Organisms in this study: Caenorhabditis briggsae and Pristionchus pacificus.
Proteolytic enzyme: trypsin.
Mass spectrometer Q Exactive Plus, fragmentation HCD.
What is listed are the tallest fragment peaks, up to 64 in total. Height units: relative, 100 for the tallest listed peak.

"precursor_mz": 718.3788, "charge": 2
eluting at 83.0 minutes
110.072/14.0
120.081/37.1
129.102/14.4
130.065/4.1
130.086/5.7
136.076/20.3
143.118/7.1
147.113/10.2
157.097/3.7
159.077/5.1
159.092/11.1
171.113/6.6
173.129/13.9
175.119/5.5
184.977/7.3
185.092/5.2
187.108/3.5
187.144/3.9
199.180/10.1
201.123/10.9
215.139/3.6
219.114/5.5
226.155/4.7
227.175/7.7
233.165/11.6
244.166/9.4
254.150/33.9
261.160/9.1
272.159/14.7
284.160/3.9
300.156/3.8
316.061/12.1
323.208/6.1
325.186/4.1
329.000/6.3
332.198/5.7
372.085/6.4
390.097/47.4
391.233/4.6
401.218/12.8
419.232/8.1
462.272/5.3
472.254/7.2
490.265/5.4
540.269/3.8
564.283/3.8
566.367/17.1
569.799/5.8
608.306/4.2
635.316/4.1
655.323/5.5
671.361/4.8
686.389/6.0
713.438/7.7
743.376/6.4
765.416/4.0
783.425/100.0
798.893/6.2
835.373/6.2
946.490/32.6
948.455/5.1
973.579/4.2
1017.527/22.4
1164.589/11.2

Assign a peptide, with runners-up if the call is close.
ASLFAYPPALEEK
Match probability: 0.99

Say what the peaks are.
F immonium (120.08), y1-H2O (129.10), y1-NH3 (130.09), Y immonium (136.08), y1 (147.11), b2 (159.08), internal SL-CO (173.13), internal SL (201.12), internal FA (219.11), internal LF-CO (233.17), a3 (244.17), b3-H2O (254.15), internal LF (261.16), b3 (272.16), internal LFA (332.20), a4 (391.23), b4-H2O (401.22), b4 (419.23), a5 (462.27), b5-H2O (472.25), b5 (490.27), internal PALEE (540.27), b6-H2O (635.32), y7-H2O (765.42), y7 (783.43), y8 (946.49), y9 (1017.53), y10 (1164.59)

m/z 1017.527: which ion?
Identity of m/z 1017.527: y9 - the last 9 residues (AYPPALEEK), charge 1+.